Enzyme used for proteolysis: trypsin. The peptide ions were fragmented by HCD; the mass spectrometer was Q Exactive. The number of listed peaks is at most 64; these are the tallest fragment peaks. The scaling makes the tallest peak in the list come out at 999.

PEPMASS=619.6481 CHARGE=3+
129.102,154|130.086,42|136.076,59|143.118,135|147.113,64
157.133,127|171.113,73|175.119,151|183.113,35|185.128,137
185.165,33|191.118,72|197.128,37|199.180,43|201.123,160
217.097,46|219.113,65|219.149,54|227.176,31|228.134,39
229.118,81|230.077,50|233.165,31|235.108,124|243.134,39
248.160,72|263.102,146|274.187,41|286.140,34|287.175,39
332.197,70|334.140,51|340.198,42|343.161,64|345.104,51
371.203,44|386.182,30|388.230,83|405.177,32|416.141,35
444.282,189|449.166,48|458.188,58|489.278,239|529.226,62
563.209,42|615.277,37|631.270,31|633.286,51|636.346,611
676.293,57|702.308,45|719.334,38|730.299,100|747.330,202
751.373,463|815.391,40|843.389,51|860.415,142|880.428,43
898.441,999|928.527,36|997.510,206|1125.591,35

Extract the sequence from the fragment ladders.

With a charge of 3+, the precursor at m/z 619.6481 amounts to 1855.922 Da as a neutral molecule.

y ions, from the C-terminus, starting at water plus a proton (19.018):
y1 175.119: +156.101 = R
y2 274.187: +99.068 = V
y3 388.230: +114.043 = N
y4 489.278: +101.048 = T
y5 636.346: +147.068 = F
y6 751.373: +115.027 = D
y7 898.441: +147.068 = F
y8 997.510: +99.069 = V
Last y ion to MH+: 859.42 = an unassigned stretch

We read the b series from the N-terminus, starting from a proton (1.007):
b2 185.128: +184.121 = a gap, perhaps A + L/I
b3 332.197: +147.069 = F
b? 633.286: +301.089 = a gap, perhaps D + W
b? 747.330: +114.044 = N
b? 860.415: +113.085 = L/I

Combined: [184.121 Da]F[301.089 Da]NLVFDFTNVR. These steps give only the mass of each gap. I and L are not distinguished.

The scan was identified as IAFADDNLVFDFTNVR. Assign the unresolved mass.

IA weighs 184.121, for the gap of 184.121.
ADD weighs 301.091, for the gap of 301.089.
The whole peptide comes to 1855.910 Da, against 1855.922 measured.

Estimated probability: 99%
Explained peaks: 157.133 -> a2 | 175.119 -> y1 | 185.128 -> b2 | 191.118 -> internal AF-CO | 219.113 -> internal AF | 228.134 -> internal NL | 230.077 -> internal DN | 235.108 -> internal FD-CO | 263.102 -> internal FD | 274.187 -> y2 | 332.197 -> b3 | 334.140 -> internal FAD | 343.161 -> internal DNL | 345.104 -> internal DDN | 371.203 -> y3-NH3 | 388.230 -> y3 | 405.177 -> internal AFAD | 416.141 -> internal ADDN | 449.166 -> internal FADD | 458.188 -> internal DDNL | 489.278 -> y4 | 615.277 -> b6-H2O | 633.286 -> b6 | 636.346 -> y5 | 719.334 -> y12-NH3^2 | 730.299 -> b7-NH3 | 747.330 -> b7 | 751.373 -> y6 | 843.389 -> b8-NH3 | 860.415 -> b8 | 880.428 -> y7-H2O | 898.441 -> y7 | 997.510 -> y8